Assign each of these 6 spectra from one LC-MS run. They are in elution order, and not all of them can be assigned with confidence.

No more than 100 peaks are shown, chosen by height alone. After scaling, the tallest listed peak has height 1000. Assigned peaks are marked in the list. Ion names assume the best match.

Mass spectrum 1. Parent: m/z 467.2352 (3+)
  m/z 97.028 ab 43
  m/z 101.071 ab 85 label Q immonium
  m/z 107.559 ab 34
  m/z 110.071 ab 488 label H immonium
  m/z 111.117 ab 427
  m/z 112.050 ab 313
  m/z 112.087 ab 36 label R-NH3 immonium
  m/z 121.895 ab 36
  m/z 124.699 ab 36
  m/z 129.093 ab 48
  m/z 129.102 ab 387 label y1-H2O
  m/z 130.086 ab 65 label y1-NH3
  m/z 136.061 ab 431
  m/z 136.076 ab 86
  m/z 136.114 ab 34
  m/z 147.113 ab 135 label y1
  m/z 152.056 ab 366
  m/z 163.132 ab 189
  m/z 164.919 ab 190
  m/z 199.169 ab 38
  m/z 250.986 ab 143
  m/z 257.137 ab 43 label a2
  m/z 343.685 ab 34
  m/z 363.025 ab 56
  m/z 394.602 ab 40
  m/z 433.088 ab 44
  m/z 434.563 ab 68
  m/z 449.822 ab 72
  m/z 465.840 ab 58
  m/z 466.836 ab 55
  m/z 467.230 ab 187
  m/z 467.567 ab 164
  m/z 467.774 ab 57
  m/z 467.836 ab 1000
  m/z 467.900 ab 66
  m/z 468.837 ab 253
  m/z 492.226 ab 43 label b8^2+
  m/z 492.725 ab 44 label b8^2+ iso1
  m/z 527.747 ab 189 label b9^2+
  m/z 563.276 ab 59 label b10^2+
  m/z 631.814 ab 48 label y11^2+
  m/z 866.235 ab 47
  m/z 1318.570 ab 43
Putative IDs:
* HFNRPMAEAAQK [90%]
Mass error: +0.8 ppm

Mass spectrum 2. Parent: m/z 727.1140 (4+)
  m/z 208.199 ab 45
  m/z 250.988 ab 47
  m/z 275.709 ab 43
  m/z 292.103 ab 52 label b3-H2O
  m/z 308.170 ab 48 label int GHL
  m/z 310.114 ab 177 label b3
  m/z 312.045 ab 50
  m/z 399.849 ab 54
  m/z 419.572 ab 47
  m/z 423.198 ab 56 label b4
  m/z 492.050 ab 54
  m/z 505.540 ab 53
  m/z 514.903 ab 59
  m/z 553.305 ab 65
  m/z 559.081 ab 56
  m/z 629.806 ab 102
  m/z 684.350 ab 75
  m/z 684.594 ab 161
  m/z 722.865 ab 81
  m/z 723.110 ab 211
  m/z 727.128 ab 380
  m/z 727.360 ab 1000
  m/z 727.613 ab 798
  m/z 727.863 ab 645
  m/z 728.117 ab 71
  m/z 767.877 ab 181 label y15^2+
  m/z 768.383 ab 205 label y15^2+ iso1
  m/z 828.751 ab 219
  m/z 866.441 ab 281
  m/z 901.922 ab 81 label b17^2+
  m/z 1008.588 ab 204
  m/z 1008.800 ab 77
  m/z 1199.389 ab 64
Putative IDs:
* DGHLVARHENEIGGTTDVASRPEFAAR [60%]

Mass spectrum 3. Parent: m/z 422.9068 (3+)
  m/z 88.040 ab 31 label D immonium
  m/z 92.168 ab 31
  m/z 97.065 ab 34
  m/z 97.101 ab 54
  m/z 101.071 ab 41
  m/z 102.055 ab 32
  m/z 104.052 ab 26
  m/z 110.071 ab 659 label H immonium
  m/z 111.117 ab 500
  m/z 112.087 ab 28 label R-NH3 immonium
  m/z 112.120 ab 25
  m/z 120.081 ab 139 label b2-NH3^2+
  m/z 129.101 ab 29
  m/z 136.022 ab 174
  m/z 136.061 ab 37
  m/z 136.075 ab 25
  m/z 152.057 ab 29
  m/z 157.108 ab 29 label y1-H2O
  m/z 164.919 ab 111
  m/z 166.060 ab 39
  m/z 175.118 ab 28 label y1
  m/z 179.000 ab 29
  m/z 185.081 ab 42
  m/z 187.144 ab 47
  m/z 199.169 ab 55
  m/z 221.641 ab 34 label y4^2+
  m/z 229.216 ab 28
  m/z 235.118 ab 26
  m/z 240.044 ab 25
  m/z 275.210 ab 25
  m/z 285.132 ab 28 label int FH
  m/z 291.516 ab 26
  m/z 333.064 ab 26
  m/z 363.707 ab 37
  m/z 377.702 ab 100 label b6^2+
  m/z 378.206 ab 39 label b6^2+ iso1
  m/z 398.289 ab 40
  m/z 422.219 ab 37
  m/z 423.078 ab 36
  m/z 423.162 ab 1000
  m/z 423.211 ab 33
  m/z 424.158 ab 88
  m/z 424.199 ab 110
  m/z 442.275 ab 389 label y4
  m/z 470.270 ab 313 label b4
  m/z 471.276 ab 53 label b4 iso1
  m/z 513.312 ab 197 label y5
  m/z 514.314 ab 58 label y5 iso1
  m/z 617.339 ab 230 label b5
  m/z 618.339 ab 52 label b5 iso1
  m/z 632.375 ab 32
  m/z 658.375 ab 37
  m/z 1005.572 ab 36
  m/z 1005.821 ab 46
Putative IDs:
* RVVDFHAPGLR [98%]
Mass error: -0.6 ppm

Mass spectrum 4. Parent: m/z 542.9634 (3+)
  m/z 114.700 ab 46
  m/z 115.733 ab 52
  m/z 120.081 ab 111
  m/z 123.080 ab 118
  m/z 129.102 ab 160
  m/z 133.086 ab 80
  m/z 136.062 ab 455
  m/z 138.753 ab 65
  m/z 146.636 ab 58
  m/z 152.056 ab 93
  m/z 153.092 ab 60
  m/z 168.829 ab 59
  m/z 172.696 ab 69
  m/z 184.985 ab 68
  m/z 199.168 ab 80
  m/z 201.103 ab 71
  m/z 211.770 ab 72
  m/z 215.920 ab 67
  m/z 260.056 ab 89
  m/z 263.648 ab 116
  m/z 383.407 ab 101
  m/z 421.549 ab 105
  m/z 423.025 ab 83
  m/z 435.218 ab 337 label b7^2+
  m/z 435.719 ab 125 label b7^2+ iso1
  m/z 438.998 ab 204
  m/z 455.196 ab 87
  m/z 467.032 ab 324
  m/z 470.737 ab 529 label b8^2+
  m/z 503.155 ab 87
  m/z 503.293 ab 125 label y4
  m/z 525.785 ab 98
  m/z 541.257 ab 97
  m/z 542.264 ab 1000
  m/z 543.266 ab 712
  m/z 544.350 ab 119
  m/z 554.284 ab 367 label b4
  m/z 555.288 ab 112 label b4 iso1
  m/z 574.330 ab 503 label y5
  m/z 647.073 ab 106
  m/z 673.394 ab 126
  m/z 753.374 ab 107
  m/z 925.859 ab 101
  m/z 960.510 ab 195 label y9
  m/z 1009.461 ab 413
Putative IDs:
* RLM[Oxidation]HISDALATLNR [90%]
Mass error: +0.7 ppm

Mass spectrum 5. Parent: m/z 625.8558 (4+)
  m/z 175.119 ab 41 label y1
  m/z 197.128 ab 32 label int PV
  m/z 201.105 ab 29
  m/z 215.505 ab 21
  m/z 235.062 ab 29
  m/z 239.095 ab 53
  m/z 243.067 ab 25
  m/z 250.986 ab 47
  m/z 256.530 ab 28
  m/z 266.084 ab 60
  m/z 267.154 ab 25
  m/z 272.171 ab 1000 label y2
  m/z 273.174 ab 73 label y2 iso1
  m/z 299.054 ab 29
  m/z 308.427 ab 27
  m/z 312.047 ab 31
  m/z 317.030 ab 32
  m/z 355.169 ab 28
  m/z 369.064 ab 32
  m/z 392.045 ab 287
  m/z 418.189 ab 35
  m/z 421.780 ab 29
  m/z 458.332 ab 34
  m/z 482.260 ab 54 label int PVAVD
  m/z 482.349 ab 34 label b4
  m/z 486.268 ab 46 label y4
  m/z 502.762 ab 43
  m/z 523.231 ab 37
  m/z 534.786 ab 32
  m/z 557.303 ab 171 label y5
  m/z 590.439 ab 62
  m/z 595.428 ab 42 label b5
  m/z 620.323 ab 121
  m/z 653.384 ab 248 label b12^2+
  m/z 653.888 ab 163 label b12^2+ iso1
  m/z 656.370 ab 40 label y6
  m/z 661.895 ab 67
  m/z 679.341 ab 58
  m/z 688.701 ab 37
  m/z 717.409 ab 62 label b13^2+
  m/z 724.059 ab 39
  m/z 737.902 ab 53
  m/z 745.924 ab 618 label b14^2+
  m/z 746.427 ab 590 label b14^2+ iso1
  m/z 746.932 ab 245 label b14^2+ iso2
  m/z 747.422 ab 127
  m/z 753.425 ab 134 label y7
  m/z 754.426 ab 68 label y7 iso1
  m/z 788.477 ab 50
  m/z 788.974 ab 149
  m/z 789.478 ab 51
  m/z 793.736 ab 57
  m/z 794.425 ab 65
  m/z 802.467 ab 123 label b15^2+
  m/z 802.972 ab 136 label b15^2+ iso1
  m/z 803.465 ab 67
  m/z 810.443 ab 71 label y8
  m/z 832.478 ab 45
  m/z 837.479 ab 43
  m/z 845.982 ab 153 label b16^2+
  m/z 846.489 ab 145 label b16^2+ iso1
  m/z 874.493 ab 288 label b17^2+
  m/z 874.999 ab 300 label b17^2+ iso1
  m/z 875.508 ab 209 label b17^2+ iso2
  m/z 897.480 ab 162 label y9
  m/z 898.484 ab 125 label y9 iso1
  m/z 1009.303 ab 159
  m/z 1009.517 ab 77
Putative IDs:
* RVLLLPLRDGGDQGLSGPVAVDPR [99%]
Mass error: +0.8 ppm

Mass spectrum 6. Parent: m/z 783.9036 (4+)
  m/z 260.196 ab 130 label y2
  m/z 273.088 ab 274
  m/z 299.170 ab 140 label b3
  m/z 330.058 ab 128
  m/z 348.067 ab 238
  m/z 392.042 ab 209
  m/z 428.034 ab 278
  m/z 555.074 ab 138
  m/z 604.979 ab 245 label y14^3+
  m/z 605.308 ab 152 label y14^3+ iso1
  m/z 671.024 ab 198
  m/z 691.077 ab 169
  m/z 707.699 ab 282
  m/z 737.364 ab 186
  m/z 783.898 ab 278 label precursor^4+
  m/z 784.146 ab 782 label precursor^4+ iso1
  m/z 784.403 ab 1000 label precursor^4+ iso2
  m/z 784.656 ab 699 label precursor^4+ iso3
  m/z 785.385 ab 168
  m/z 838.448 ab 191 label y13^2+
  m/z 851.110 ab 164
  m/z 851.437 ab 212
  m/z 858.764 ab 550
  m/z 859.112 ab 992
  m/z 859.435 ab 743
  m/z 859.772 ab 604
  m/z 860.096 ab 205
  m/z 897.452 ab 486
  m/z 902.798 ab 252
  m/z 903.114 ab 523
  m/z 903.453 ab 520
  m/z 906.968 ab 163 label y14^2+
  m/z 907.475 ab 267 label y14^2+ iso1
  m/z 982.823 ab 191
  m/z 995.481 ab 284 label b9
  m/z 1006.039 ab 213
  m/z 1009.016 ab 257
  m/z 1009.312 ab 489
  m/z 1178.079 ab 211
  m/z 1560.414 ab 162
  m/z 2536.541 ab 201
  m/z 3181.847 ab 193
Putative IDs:
* AVQFHPVTDEPVHFDLYRVDEHQLIK [60%]

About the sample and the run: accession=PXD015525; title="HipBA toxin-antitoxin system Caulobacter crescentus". The sample is from Caulobacter vibrioides NA1000. Cells lysed by pressure disruption, TCA/acetone protein precipitation, Lys-C/trypsin digestion, SCX fractionation, Fe-IMAC phosphopeptide enrichment; nano-LC C18 reversed phase, Q Exactive data-dependent MS/MS, positive mode. Recorded for this sample: strain: NA1000; material: cells; genotype: wild type; time: exponential phase; medium: PYE; extract: SCX fraction, IMAC phosphopeptide enrichment. Peptides were generated by digestion with trypsin. Which instrument and fragmentation? Q Exactive and HCD.